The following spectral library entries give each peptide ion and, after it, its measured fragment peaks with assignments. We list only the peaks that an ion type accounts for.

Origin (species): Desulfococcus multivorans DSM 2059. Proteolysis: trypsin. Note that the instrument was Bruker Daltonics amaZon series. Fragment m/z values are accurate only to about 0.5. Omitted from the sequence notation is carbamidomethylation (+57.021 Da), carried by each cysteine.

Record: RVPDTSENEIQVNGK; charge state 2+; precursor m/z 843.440
  417.2 [2035] y4
  468.3 [10000] b4
  545.4 [1715] y5
  658.3 [1364] y6
  785.4 [2824] b7
  834.6 [9801] prec-H2O^2
  899.4 [1455] b8
  901.5 [1818] y8
  1028.5 [3408] b9
  1029.5 [1752] b9 M+1
  1218.7 [7086] y11
Confidence: 99%

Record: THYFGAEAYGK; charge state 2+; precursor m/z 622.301
  238.9 [4775] b2
  402.1 [1180] b3
  438.1 [599] y4
  571.8 [841] y10^2
  613.3 [1825] prec-H2O^2
  638.2 [593] y6
  695.3 [930] y7
  806.5 [596] b7
  842.4 [1539] y8
  843.5 [1050] y8 M+1
  1005.5 [10000] y9
  1040.4 [635] b9
  1097.4 [585] b10
Confidence: 99%

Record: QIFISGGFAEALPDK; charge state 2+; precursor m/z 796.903
  359.1 [6294] y3
  472.3 [2666] y4
  543.4 [1309] y5
  672.4 [543] y6
  676.3 [551] y13^2
  703.3 [441] b7
  743.3 [445] y7
  788.3 [10000] prec-H2O^2
  873.4 [399] y8-NH3
  921.4 [414] b9
  947.5 [1432] y9
  1004.6 [1053] y10
  1091.6 [2490] y11
  1104.6 [878] b11-NH3
  1105.7 [446] b11-NH3 M+1
  1121.7 [1395] b11
  1216.8 [654] b12-H2O
  1217.6 [2522] b12-NH3
  1234.7 [3630] b12
  1351.8 [1753] y13
Confidence: 99%